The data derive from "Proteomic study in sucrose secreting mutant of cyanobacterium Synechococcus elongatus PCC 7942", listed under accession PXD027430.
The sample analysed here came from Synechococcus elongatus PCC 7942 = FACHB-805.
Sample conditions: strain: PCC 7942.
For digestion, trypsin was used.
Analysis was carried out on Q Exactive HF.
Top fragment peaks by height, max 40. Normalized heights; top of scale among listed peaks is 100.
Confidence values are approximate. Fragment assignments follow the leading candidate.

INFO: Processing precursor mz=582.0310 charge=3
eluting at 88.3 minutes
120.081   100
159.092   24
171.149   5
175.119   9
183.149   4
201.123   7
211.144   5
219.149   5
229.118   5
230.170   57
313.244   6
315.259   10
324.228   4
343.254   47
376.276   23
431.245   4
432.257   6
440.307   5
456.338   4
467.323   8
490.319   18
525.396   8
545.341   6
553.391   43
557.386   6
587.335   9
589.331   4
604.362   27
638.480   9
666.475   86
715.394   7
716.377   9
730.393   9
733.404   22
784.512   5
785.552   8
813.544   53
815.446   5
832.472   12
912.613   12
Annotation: 120.081 (immonium F) | 183.149 (int. PI-CO) | 201.123 (int. VE-CO) | 211.144 (int. PI) | 229.118 (int. VE) | 230.170 (cleaved tag) | 315.259 (a1) | 324.228 (int. PIL) | 343.254 (b1) | 376.276 (y1) | 440.307 (b2) | 490.319 (y2) | 525.396 (a3) | 553.391 (b3) | 587.335 (y3-NH3) | 604.362 (y3) | 638.480 (a4) | 666.475 (b4) | 715.394 (y4-H2O) | 716.377 (y4-NH3) | 733.404 (y4) | 785.552 (a5) | 813.544 (b5) | 815.446 (y5-NH3) | 832.472 (y5) | 912.613 (b6)
Interpretation: [+229.1629]-LPILFVVENNK[+229.1629] (high, 99%)
Modifications: a TMT 6/10/11-plex tag on the N-terminus and a TMT 6/10/11-plex tag on K11
Chemical formula: C77[13C]8H140N16[15N]2O20
Mass error: +0.6 ppm
Share of listed intensity explained: 85%
Backbone bonds with an ion: 10 of 10
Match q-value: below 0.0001
Taxon: Synechococcus elongatus
Residues whose order the peaks leave open: none